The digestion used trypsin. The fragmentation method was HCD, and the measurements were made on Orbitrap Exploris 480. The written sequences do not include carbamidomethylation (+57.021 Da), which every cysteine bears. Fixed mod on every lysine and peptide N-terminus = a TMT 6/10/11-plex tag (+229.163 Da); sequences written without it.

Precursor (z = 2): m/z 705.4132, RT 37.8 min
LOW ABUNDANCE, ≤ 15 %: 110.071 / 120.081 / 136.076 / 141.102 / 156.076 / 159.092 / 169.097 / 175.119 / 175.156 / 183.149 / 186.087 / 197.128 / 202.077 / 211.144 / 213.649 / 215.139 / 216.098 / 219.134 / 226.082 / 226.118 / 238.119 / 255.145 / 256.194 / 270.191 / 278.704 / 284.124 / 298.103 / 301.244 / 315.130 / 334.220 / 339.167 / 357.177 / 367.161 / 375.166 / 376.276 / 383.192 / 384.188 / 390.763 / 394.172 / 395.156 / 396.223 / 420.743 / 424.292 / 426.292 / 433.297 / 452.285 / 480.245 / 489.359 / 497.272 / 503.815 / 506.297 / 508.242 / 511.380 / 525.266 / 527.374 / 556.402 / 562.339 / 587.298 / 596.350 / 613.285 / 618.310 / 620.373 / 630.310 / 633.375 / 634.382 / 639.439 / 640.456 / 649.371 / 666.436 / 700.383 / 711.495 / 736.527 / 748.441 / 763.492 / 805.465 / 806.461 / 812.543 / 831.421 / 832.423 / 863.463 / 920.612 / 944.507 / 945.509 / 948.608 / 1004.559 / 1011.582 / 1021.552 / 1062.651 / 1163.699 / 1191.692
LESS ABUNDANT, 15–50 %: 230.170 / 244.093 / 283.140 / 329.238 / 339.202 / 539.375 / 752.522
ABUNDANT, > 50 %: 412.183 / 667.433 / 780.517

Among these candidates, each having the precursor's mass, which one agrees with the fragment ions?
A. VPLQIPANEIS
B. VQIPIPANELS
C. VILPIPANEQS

A; VPLQIPANEIS.

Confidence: almost certain
Annotation: 219.134 [y2], 630.310 [y6], 329.238 [b1], 426.292 [b2], 539.375 [b3], 667.433 [b4], 780.517 [b5], 948.608 [b7], 1062.651 [b8], 1191.692 [b9], 613.285 [y6-NH3], 763.492 [b5-NH3], 301.244 [a1], 511.380 [a3], 639.439 [a4], 752.522 [a5], 920.612 [a7], 1163.699 [a9], 283.140 [internal PAN], 315.130 [internal ANE], 339.167 [internal NEI-H2O], 339.202 [internal PLQ], 357.177 [internal NEI], 396.223 [internal IPAN], 412.183 [internal PANE], 452.285 [internal PLQI], 525.266 [internal PANEI], 620.373 [internal PLQIPA], 230.170 [intact tag]